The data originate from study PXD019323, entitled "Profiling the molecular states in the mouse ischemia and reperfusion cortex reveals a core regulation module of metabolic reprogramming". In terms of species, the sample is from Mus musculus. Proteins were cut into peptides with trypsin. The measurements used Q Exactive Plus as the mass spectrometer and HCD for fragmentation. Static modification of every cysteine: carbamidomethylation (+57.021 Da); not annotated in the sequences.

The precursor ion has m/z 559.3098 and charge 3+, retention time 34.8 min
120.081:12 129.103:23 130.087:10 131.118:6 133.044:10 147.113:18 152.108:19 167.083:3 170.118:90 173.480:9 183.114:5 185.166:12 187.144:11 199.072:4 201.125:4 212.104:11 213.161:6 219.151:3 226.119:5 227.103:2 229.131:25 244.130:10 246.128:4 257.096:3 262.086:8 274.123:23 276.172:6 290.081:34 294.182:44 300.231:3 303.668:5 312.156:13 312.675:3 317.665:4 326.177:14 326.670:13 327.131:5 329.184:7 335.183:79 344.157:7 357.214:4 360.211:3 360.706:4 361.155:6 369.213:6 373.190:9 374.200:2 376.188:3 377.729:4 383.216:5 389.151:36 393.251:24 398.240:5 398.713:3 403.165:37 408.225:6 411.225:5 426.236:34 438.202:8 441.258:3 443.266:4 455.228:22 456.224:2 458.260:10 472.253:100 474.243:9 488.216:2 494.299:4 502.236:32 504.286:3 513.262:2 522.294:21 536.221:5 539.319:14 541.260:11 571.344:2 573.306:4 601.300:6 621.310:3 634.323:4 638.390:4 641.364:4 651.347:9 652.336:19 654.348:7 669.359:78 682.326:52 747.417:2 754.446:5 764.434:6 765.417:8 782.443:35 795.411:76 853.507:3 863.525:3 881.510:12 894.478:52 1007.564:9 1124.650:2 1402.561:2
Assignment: KDPNK[+86.0368]LVLCEVFK
Confidence in the match: fairly high, 90%
PTMs: hydroxyisobutyrylation on K5; Calculated mass: 1674.9015 Da; Share of listed intensity explained: 69%; Bonds covered: 10 of 12; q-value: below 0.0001; Species: Mus musculus; Neutral mass: 1674.908 Da; Order not shown by the fragments: K1-D2, P3-N4
Assigned peaks: F immonium at 120.081, y1-H2O at 129.103, y1-NH3 at 130.087, C(cam) immonium at 133.044, y1 at 147.113, int LV-CO at 185.166, int PN at 212.104, int LV at 213.161, b2-H2O at 226.119, b2-NH3 at 227.103, b2 at 244.130, int LC-CO at 246.128, int CE-CO at 262.086, int LC at 274.123, y2-H2O at 276.172, int CE at 290.081, y2 at 294.182, b5-H2O²⁺ at 326.177, b5-NH3²⁺ at 326.670, int DPN at 327.131, int NK[+86.0368] at 329.184, b5²⁺ at 335.183, int VLC at 373.190, int EVF at 376.188, b6-NH3²⁺ at 383.216, int CEV at 389.151, y3 at 393.251, int LCE at 403.165, int PNK[+86.0368] at 426.236, b4-NH3 at 438.202, b7²⁺ at 441.258, b4 at 455.228, int VLCE at 502.236, y8²⁺ at 504.286, y4 at 522.294, int CEVF at 536.221, int PNK[+86.0368]L at 539.319, int DPNK[+86.0368] at 541.260, int PNK[+86.0368]LV at 638.390, a5 at 641.364, b5-H2O at 651.347, b5-NH3 at 652.336, b5 at 669.359, y5 at 682.326, a6 at 754.446, b6-H2O at 764.434, b6 at 782.443, y6 at 795.411, b7 at 881.510, y7 at 894.478, y8 at 1007.564